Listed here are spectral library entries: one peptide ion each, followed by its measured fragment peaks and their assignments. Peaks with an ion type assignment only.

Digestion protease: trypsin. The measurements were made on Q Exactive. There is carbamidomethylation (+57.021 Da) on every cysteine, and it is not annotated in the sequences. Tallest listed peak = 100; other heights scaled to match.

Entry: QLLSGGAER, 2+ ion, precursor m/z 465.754
84.0452 4 E-H2O immonium
86.0971 100 L/I immonium
101.0716 5 a1+
129.0666 3 internal-GA
158.0930 1 y1-NH3+
173.1293 1 internal-LS-CO
175.1194 10 y1+
183.1132 1 internal-LS-H2O
201.0877 2 internal-AE
201.1241 2 internal-LS
214.1553 15 a2+
224.1395 13 b2-H2O+
225.1245 2 b2-NH3+
240.0982 1 internal-GAE-H2O
240.1352 3 internal-LSG-H2O
242.1503 10 b2+
258.1097 3 internal-GAE
258.1454 9 internal-LSG
273.1186 1 internal-SGGA
287.1354 2 y2-NH3+
304.1619 1 y2+
337.2243 1 b3-H2O+
338.2086 2 b3-NH3+
432.2214 5 y4+
472.2169 1 y5-NH3+
489.2422 21 y5+
558.2653 1 y6-H2O+
576.2743 53 y6+
671.3455 4 y7-H2O+
689.3585 47 y7+
802.4424 3 y8+
Probability: 0.99

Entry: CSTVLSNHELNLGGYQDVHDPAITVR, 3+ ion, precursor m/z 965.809
201.1230 1 internal-TV
215.1394 1 internal-IT
230.0602 1 b2-H2O+
237.1355 1 internal-VH
244.0938 1 internal-QD
248.0704 4 b2+
252.1093 1 internal-NH
253.0936 5 internal-HD
331.1069 10 b3-H2O+
349.1174 7 b3+
352.1618 2 internal-DVH
375.2355 4 y3+
420.1902 1 a4+
430.1765 7 b4-H2O+
448.1873 3 b4+
468.1855 1 internal-SNHE
656.4091 100 y6+
771.4365 18 y7+
820.9261 2 y15++
899.4003 1 b8+
908.4955 26 y8+
960.1349 2 precursor-NH3+++
960.4711 6 precursor-NH3+++ isotope
1007.5640 13 y9+
1028.4463 5 b9+
1122.5927 14 y10+
1141.5303 3 b10+
1216.1030 1 y22-NH3++
1224.6235 1 y22++
1250.6416 1 y11+
1255.5752 5 b11+
1368.6547 3 b12+
1470.7231 1 y13+
1471.7368 2 y13+ isotope
1527.7578 10 y14+
1640.8291 1 y15+
1754.8743 8 y16+
1867.9637 2 y17+
1888.8319 2 b17+
2134.0742 6 y19+
2335.1289 11 y21+
2448.2153 5 y22+
2895.3975 19 precursor+
Probability: 0.99